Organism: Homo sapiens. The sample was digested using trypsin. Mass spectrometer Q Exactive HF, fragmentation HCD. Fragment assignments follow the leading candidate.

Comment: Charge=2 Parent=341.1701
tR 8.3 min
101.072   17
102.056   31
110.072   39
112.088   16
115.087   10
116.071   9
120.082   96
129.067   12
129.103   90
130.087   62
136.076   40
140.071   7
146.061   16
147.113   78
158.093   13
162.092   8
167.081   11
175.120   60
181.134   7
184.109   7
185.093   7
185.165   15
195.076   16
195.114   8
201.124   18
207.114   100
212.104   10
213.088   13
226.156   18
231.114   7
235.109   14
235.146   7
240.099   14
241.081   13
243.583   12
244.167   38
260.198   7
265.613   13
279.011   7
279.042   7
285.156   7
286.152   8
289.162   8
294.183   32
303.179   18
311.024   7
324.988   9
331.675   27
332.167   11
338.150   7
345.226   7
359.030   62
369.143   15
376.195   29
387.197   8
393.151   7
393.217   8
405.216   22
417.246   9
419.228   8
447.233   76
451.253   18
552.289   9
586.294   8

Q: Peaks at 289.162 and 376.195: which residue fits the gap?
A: Here the gap is 87.033, a match for serine (S) with its residue mass of 87.032.

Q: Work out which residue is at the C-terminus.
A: Arginine, R.

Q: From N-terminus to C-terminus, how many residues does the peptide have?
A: The peptide has 7 residues.

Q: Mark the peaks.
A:
- immonium R-NH3, 112.088
- immonium F, 120.082
- y1-NH3, 158.093
- y1, 175.120
- a2, 207.114
- b2, 235.109
- y3, 289.162
- precursor-H2O++, 332.167
- y4, 376.195
- y5, 447.233

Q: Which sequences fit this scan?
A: SFASGGR (confidence 90%)

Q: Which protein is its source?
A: Plexin-B2 (PLXNB2, O15031), residues 993 to 999.

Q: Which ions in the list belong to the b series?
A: b2.

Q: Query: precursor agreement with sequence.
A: Taking 341.1694 as the calculated m/z, the error equals +2.1 ppm.

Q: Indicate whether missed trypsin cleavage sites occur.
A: Missed cleavages: none.